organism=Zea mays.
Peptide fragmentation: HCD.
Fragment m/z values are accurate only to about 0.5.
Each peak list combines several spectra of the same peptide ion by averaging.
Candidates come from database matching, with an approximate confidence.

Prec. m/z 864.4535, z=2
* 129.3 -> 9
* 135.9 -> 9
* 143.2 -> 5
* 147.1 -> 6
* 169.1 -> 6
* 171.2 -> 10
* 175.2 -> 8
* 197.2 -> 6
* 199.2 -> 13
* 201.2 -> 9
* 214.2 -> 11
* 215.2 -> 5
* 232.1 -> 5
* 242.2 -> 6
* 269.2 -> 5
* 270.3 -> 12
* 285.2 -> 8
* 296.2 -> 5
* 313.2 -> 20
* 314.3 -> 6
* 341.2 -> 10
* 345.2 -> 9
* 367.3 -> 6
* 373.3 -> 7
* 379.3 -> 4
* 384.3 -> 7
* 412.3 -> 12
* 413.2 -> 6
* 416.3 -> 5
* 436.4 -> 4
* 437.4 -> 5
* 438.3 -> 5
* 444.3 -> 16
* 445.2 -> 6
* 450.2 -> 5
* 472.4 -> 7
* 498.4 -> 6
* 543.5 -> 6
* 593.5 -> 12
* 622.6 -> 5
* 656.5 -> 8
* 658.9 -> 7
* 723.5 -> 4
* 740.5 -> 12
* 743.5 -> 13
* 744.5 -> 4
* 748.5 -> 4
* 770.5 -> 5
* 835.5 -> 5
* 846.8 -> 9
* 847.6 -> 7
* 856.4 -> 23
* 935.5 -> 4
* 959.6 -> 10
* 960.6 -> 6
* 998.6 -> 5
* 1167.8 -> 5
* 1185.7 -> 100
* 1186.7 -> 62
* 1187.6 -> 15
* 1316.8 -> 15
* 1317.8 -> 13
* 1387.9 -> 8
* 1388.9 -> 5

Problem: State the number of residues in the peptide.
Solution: 17 residues long.

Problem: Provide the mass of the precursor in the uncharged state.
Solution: 1726.892 Da, the result of (m/z minus 1.00728) times 2.

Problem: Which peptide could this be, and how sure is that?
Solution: VVAAAMPESESPTLLGR 0.99

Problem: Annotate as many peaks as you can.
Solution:
171.2,a2
175.2,y1
199.2,b2
214.2,y2-H2O
232.1,y2
242.2,a3
270.3,b3
313.2,a4
341.2,b4
345.2,y3
384.3,a5
412.3,b5
543.5,b6
593.5,y11^2+
656.5,y6
658.9,y12^2+
743.5,y7
744.5,y7 M+1
856.4,b9
959.6,y9
960.6,y9 M+1
1167.8,y11-H2O
1185.7,y11
1186.7,y11 M+1
1316.8,y12
1317.8,y12 M+1
1387.9,y13
1388.9,y13 M+1

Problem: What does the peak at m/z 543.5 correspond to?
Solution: The ion b6 accounts for m/z 543.5: the first 6 residues (VVAAAM), charge 1+.